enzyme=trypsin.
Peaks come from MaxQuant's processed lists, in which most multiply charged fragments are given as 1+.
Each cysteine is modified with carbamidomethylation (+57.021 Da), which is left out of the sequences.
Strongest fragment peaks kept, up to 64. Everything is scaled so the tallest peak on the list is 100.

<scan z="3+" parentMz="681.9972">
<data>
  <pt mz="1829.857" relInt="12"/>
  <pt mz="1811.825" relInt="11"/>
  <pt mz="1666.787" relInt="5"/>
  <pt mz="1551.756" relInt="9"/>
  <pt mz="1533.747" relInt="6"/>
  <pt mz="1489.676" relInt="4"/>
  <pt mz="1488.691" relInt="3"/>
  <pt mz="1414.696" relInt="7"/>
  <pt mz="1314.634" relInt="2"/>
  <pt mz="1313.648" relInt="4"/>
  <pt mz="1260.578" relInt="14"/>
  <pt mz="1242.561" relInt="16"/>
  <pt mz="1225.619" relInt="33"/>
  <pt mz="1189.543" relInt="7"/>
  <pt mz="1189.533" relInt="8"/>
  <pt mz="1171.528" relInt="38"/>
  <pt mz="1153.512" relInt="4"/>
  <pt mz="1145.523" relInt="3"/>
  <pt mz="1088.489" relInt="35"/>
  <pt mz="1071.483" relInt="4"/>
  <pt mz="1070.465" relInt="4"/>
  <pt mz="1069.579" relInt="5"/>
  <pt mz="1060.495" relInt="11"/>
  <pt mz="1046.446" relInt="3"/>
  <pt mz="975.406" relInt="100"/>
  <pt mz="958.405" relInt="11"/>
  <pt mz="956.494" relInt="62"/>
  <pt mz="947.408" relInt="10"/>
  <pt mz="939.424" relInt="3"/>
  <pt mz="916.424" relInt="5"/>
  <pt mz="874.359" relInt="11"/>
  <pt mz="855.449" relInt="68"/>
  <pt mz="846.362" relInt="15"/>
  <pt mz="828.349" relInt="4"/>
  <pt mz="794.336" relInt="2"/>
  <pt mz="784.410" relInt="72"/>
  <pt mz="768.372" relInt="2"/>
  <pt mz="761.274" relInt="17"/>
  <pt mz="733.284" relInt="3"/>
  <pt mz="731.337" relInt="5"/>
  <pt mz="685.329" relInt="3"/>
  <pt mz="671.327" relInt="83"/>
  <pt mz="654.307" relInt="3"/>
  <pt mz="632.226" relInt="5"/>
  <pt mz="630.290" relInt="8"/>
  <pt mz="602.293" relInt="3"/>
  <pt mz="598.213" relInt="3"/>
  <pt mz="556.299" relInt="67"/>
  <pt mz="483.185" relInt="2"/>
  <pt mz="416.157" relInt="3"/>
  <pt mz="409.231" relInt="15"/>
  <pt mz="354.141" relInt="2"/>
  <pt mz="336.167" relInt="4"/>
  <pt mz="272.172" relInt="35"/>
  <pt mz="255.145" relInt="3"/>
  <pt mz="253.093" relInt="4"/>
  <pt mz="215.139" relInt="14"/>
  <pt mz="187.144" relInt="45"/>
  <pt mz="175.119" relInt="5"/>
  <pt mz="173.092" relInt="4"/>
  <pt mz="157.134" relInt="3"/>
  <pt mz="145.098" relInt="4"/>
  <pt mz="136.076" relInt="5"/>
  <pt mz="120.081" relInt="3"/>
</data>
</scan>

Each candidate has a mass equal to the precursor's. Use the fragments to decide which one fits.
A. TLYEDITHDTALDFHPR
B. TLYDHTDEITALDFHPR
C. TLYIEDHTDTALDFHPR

B = TLYDHTDEITALDFHPR.

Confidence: 0.99
Fragment annotation: 120.081 is Imm-F; 136.076 is Imm-Y; 145.098 is internal-TA-CO; 173.092 is internal-TA; 175.119 is y1; 187.144 is a2; 215.139 is b2; 253.093 is internal-DH; 255.145 is y2-NH3; 272.172 is y2; 336.167 is y5++; 354.141 is internal-DHT; 409.231 is y3; 416.157 is internal-YDH; 483.185 is internal-HTDE; 556.299 is y4; 602.293 is a5; 630.290 is b5; 671.327 is y5; 731.337 is b6; 784.410 is y6; 828.349 is b7-H2O; 846.362 is b7; 855.449 is y7; 947.408 is a8; 956.494 is y8; 975.406 is b8; 1060.495 is a9; 1069.579 is y9; 1088.489 is b9; 1171.528 is b10-H2O; 1189.533 is b10; 1242.561 is b11-H2O; 1260.578 is b11; 1313.648 is y11; 1414.696 is y12; 1488.691 is b13; 1533.747 is y13-H2O; 1551.756 is y13; 1666.787 is y14; 1811.825 is y15-H2O; 1829.857 is y15